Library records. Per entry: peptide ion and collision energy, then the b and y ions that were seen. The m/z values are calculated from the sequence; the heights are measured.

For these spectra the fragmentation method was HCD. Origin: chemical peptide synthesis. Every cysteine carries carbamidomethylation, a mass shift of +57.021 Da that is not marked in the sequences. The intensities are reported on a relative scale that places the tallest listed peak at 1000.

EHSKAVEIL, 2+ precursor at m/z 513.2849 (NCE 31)
132.102 = 650 (y1)
245.186 = 490 (y2)
267.109 = 690 (b2)
326.674 = 60 (b6²⁺)
354.141 = 140 (b3)
391.196 = 300 (b7²⁺)
447.738 = 140 (b8²⁺)
448.764 = 90 (y8²⁺)
482.236 = 80 (b4)
553.273 = 230 (b5)
652.341 = 350 (b6)
672.429 = 20 (y6)
759.461 = 190 (y7)
781.384 = 1000 (b7)
894.468 = 190 (b8)

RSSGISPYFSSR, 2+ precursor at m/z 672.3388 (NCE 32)
175.119 = 1000 (y1)
244.140 = 60 (b2)
262.151 = 100 (y2)
343.185 = 90 (b7²⁺)
496.251 = 70 (y4)
501.278 = 110 (b5)
541.767 = 40 (b10²⁺)
588.310 = 330 (b6)
659.315 = 40 (y5)
756.367 = 220 (y6)
843.400 = 280 (y7)
848.426 = 530 (b8)
956.484 = 50 (y8)
995.495 = 280 (b9)
1013.505 = 160 (y9)
1082.526 = 120 (b10)
1100.537 = 210 (y10)
1169.559 = 200 (b11)
1187.569 = 450 (y11)

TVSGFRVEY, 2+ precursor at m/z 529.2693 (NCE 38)
182.081 = 50 (y1)
201.123 = 160 (b2)
288.155 = 20 (b3)
566.293 = 30 (y4)
648.346 = 60 (b6)
713.362 = 40 (y5)
770.383 = 110 (y6)
857.415 = 1000 (y7)
876.457 = 10 (b8)
956.484 = 20 (y8)

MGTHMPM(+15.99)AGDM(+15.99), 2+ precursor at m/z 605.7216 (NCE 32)
166.053 = 1000 (y1)
189.069 = 20 (b2)
281.080 = 350 (y2)
338.102 = 150 (y3)
401.656 = 70 (b7²⁺)
409.139 = 140 (y4)
427.176 = 290 (b4)
523.199 = 70 (b10²⁺)
540.201 = 100 (y10²⁺)
558.216 = 700 (b5)
653.227 = 130 (y6)
655.269 = 70 (b6)
802.304 = 180 (b7)
873.342 = 100 (b8)
930.363 = 90 (b9)
1045.390 = 150 (b10)
1079.396 = 30 (y10)

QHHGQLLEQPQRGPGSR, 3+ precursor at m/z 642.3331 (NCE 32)
175.119 = 20 (y1)
266.125 = 150 (b2)
403.184 = 60 (b3)
427.733 = 20 (y8²⁺)
460.205 = 10 (b4)
473.247 = 20 (y5)
491.762 = 140 (y9²⁺)
556.284 = 30 (y10²⁺)
612.826 = 100 (y11²⁺)
669.368 = 110 (y12²⁺)
733.397 = 100 (y13²⁺)
761.908 = 620 (y14²⁺)
830.437 = 1000 (y15²⁺)
898.967 = 10 (y16²⁺)

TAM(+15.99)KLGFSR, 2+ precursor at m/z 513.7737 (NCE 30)
173.092 = 270 (b2)
175.119 = 140 (y1)
262.151 = 70 (y2)
320.127 = 100 (b3)
354.214 = 100 (y6²⁺)
409.219 = 60 (y3)
427.731 = 720 (y7²⁺)
448.222 = 70 (b4)
463.250 = 240 (y8²⁺)
466.241 = 900 (y4)
561.307 = 120 (b5)
579.325 = 1000 (y5)
707.420 = 610 (y6)
854.455 = 190 (y7)

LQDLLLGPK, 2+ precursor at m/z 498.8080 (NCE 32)
147.113 = 20 (y1)
242.150 = 210 (b2)
244.166 = 130 (y2)
301.187 = 350 (y3)
357.177 = 90 (b3)
414.271 = 190 (y4)
442.266 = 30 (y8²⁺)
470.261 = 30 (b4)
527.355 = 120 (y5)
640.439 = 150 (y6)
755.466 = 1000 (y7)
883.525 = 250 (y8)

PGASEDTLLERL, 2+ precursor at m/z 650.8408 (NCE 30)
132.102 = 50 (y1)
155.081 = 1000 (b2)
226.119 = 920 (b3)
288.203 = 270 (y2)
313.151 = 290 (b4)
417.246 = 280 (y3)
442.193 = 220 (b5)
530.330 = 440 (y4)
538.285 = 20 (y9²⁺)
557.220 = 350 (b6)
585.293 = 270 (b11²⁺)
643.414 = 280 (y5)
658.268 = 50 (b7)
744.461 = 600 (y6)
771.352 = 70 (b8)
859.488 = 560 (y7)
884.436 = 40 (b9)
988.531 = 350 (y8)
1013.479 = 30 (b10)
1075.563 = 630 (y9)
1146.600 = 400 (y10)
1169.580 = 20 (b11)
1203.622 = 900 (y11)

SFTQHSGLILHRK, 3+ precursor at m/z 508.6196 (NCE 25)
147.113 = 40 (y1)
220.640 = 20 (y3²⁺)
235.108 = 170 (b2)
277.182 = 70 (y4²⁺)
303.214 = 40 (y2)
333.724 = 70 (y5²⁺)
336.155 = 30 (b3)
418.777 = 20 (y7²⁺)
429.709 = 20 (b8²⁺)
440.273 = 130 (y3)
462.293 = 50 (y8²⁺)
486.251 = 30 (b9²⁺)
530.822 = 240 (y9²⁺)
553.357 = 170 (y4)
594.852 = 100 (y10²⁺)
645.375 = 1000 (y11²⁺)
666.441 = 30 (y5)
689.373 = 20 (b12²⁺)
718.910 = 30 (y12²⁺)
745.326 = 10 (b7)
858.410 = 120 (b8)
923.578 = 20 (y8)
971.495 = 60 (b9)

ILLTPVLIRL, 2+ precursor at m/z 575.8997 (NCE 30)
132.102 = 20 (y1)
227.175 = 730 (b2)
288.203 = 30 (y2)
340.259 = 170 (b3)
355.750 = 300 (y6²⁺)
401.287 = 50 (y3)
406.274 = 90 (y7²⁺)
441.307 = 110 (b4)
510.352 = 60 (b9²⁺)
514.371 = 70 (y4)
613.440 = 40 (y5)
710.492 = 1000 (y6)
811.540 = 460 (y7)
924.624 = 700 (y8)
1037.708 = 100 (y9)

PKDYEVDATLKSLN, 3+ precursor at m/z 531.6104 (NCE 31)
133.061 = 960 (y1)
226.155 = 300 (b2)
246.145 = 30 (y2)
287.682 = 40 (y5²⁺)
317.148 = 250 (b5²⁺)
333.177 = 30 (y3)
338.205 = 130 (y6²⁺)
341.182 = 230 (b3)
366.682 = 500 (b6²⁺)
424.195 = 1000 (b7²⁺)
459.714 = 120 (b8²⁺)
461.272 = 810 (y4)
504.245 = 140 (b4)
510.238 = 70 (b9²⁺)
574.356 = 980 (y5)
630.827 = 50 (b11²⁺)
633.288 = 950 (b5)
674.343 = 260 (b12²⁺)
675.404 = 870 (y6)
730.885 = 180 (b13²⁺)
732.356 = 540 (b6)
746.441 = 430 (y7)
847.383 = 430 (b7)
861.468 = 510 (y8)
918.420 = 290 (b8)
1019.468 = 140 (b9)
1132.552 = 90 (b10)